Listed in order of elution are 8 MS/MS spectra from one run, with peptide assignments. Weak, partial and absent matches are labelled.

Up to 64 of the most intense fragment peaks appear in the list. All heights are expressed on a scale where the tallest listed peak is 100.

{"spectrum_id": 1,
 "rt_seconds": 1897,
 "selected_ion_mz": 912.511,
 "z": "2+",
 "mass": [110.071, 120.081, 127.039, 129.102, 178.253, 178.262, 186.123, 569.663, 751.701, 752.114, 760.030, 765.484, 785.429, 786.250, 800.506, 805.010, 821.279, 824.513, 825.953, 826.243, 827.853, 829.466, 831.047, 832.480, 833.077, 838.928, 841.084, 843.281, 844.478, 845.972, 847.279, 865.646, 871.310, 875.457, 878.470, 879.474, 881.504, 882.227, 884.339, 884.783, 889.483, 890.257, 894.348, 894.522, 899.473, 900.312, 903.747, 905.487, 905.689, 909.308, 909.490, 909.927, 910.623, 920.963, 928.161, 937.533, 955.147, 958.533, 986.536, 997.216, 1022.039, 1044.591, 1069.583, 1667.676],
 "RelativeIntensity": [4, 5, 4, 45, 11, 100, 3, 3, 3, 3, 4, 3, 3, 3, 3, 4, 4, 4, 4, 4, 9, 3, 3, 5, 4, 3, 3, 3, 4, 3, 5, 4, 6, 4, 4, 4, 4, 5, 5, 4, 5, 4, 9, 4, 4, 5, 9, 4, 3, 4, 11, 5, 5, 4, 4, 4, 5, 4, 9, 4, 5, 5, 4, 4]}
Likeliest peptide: none found

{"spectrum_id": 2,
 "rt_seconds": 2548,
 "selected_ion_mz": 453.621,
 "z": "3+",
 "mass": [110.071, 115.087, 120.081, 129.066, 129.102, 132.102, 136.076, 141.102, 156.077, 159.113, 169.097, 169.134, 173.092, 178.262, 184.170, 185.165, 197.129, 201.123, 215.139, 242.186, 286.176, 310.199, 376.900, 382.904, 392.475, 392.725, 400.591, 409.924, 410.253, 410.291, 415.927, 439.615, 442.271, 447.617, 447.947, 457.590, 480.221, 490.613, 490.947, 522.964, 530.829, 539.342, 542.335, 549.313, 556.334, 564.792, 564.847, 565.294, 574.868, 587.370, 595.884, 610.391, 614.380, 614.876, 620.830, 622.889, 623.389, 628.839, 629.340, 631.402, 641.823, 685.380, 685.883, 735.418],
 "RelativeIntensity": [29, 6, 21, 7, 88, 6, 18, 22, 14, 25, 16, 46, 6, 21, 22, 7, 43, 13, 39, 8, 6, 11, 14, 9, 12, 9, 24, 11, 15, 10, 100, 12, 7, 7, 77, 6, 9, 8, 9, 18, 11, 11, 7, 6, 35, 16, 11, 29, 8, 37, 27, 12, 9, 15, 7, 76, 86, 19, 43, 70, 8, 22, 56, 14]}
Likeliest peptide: PALLRARRGHVL
Est. probability: 0.85
Other possibilities: none of these, 0.15
Share of listed intensity explained: 36% | Order not fixed by the main ion series: L4-H10
Peak identities:
m/z 110.071: immonium H
m/z 132.102: y1
m/z 141.102: a2
m/z 169.097: b2
m/z 447.617: precursor-H2O³⁺
m/z 447.947: precursor-NH3³⁺
m/z 530.829: y9-NH3²⁺
m/z 539.342: y9²⁺
m/z 556.334: b10-NH3²⁺
m/z 564.847: b10²⁺
m/z 587.370: y10-NH3²⁺
m/z 595.884: y10²⁺
m/z 614.380: b11²⁺
m/z 622.889: y11-NH3²⁺
m/z 623.389: y11-NH3²⁺ 13C
m/z 631.402: y11²⁺

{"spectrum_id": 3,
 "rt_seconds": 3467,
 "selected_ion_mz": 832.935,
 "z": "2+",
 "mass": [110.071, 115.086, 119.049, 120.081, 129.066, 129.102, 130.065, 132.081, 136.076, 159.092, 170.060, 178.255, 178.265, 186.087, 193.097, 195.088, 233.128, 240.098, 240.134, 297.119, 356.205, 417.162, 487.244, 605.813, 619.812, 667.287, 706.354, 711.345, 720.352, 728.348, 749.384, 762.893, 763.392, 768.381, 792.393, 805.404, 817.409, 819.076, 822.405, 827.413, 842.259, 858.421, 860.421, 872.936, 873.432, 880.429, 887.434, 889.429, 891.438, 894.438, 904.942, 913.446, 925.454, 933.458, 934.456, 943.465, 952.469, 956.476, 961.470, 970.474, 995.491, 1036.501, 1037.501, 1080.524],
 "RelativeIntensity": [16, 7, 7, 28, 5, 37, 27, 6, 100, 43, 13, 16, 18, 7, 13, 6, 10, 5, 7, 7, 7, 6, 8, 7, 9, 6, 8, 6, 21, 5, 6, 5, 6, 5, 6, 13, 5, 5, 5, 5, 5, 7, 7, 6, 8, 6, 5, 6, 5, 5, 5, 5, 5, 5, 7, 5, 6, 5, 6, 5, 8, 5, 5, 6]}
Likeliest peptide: unknown

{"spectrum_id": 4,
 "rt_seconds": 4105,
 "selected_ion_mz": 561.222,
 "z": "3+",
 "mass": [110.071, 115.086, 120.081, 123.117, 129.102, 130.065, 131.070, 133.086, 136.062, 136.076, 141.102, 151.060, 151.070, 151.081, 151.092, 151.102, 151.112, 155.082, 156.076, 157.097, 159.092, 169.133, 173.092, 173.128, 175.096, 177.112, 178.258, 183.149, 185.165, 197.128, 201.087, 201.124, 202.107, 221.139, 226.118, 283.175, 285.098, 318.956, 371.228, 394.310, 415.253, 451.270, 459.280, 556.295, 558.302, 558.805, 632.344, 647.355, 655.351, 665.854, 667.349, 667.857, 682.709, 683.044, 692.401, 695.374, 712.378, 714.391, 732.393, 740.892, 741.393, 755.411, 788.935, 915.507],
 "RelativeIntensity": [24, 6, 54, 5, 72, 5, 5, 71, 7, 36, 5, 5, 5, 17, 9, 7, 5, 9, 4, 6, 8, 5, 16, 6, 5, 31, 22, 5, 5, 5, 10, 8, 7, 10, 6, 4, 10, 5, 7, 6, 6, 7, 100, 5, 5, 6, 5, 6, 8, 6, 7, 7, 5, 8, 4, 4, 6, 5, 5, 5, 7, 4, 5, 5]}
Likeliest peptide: unknown

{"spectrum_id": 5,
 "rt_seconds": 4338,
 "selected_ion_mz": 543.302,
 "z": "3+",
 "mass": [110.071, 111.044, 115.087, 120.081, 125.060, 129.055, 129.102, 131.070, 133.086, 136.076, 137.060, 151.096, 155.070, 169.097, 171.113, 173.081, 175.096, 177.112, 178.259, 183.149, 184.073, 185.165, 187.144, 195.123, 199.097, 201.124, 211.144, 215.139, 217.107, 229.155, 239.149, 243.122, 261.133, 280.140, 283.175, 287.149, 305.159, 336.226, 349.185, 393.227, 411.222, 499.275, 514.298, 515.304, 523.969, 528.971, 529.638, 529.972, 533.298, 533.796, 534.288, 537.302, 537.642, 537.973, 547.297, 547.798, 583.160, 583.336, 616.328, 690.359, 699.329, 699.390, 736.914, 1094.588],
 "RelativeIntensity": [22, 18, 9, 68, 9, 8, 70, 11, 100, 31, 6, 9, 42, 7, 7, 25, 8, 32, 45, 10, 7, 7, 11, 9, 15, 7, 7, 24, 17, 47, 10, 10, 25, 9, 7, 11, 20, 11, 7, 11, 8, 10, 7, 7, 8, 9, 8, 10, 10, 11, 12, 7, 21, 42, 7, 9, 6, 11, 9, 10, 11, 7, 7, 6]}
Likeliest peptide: no reliable match

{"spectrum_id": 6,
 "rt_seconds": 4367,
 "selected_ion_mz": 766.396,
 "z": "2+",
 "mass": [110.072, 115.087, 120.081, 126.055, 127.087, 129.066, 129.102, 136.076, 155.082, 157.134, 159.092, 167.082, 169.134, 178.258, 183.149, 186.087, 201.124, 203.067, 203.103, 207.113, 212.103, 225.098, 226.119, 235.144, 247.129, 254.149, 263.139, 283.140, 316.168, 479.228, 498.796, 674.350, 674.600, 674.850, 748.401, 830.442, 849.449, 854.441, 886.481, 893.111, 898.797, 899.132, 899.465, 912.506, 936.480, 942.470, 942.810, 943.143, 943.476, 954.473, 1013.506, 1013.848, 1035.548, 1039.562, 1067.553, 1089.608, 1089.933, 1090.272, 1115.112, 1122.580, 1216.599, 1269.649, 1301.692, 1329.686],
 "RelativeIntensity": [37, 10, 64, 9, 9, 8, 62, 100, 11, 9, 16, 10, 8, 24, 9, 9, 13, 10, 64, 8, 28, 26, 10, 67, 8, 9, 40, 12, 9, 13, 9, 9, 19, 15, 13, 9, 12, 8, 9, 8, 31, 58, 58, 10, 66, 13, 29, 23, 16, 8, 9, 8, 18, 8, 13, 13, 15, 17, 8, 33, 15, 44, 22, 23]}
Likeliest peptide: YVFSVSTFRELPS
Est. probability: 0.99
Share of listed intensity explained: 43% | Order not fixed by the main ion series: Y1-V2, F8-E10, P12-S13
Peak identities:
m/z 120.081: immonium F
m/z 136.076: immonium Y
m/z 203.103: y2
m/z 235.144: a2
m/z 263.139: b2
m/z 479.228: b4-H2O
m/z 748.401: y6
m/z 849.449: y7
m/z 936.480: y8
m/z 1035.548: y9
m/z 1122.580: y10
m/z 1216.599: b10
m/z 1269.649: y11
m/z 1301.692: a11
m/z 1329.686: b11

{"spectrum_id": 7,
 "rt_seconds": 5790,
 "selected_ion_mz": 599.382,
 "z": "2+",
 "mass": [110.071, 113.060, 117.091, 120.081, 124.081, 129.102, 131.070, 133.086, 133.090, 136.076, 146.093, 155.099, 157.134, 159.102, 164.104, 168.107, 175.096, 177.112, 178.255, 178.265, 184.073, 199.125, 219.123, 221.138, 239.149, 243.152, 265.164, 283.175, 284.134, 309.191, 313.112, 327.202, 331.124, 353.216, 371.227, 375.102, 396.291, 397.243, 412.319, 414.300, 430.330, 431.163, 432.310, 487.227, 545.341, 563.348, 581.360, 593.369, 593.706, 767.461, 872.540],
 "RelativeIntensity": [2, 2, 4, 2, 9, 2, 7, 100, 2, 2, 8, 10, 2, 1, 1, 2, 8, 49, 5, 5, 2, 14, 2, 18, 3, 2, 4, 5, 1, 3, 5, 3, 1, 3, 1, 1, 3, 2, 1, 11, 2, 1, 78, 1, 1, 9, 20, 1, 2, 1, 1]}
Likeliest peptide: unknown

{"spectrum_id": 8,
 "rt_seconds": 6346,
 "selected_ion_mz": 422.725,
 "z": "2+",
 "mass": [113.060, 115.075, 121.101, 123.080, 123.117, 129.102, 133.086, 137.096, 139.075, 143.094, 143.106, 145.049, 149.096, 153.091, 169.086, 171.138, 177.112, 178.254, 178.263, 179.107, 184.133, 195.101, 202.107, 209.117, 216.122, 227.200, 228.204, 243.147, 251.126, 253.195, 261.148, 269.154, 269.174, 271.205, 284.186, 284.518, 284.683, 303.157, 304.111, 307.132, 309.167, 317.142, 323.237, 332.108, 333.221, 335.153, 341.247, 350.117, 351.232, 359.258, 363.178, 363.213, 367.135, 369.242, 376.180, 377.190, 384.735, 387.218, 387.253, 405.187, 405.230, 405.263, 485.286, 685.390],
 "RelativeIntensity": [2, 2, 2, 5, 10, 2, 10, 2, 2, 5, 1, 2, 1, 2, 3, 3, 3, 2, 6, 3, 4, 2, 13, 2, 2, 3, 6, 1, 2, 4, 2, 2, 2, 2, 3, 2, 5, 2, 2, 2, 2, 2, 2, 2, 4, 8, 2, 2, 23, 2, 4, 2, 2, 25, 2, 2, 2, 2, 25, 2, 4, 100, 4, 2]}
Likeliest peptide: no peptide assigned

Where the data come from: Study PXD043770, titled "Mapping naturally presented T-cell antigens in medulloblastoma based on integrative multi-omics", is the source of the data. Sampled organism(s): Homo sapiens. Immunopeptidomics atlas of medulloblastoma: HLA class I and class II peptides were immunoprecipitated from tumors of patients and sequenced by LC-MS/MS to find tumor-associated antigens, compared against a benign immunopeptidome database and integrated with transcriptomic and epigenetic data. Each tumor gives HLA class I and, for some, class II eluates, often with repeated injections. Data were acquired on peptides that had not been treated with a protease. The fragmentation method was HCD, and the measurements were made on Orbitrap Fusion Lumos.